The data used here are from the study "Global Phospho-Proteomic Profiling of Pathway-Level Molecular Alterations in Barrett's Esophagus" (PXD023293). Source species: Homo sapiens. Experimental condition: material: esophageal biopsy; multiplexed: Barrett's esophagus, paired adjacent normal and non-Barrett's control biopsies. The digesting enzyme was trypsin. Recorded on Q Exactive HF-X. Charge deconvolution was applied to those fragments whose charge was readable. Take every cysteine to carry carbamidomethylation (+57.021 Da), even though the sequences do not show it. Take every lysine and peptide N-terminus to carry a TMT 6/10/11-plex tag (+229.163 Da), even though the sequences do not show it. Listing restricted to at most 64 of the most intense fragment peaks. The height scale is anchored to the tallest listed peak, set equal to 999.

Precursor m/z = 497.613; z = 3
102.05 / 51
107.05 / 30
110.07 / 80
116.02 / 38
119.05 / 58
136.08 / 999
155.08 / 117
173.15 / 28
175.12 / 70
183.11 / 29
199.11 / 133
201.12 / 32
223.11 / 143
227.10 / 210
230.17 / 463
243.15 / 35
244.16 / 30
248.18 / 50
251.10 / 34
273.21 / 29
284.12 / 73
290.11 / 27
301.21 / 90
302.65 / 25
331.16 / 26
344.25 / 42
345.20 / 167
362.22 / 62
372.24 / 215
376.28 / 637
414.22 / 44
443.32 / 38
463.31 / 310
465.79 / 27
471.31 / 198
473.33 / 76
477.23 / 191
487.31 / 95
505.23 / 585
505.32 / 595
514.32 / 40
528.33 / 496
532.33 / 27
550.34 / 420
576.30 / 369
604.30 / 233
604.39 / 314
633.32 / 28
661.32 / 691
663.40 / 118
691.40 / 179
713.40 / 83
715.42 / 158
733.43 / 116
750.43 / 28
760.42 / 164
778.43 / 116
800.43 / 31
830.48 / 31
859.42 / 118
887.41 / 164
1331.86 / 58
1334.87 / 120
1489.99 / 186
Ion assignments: y1 +K at 376.28, y2 +S at 463.31, y3 +S at 550.34, y4 +Y at 713.40, y5 +S at 800.43, b1 +A at 301.21, b2 +A at 372.24, b3 +V at 471.31, b4 +G at 528.33, b5 +Y at 691.40, b6 +S at 778.43, y3-H2O at 532.33, b6-H2O at 760.42, a1 at 273.21, a2 at 344.25, a3 at 443.32, a5 at 663.40, a6 at 750.43, imm(Y) at 136.08, tag ion at 230.17
Assignment: AAVGYSYSSK
Probability: 0.99
Modifications: only the fixed ones | Formula: C62[13C]8H109N13[15N]2O20 | Monoisotopic mass: 1489.8182 Da | Matched intensity: 45% | Bonds covered: 9 of 9 | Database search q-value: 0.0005 | Precursor neutral mass: 1489.817 Da | Stretches of unproven order: none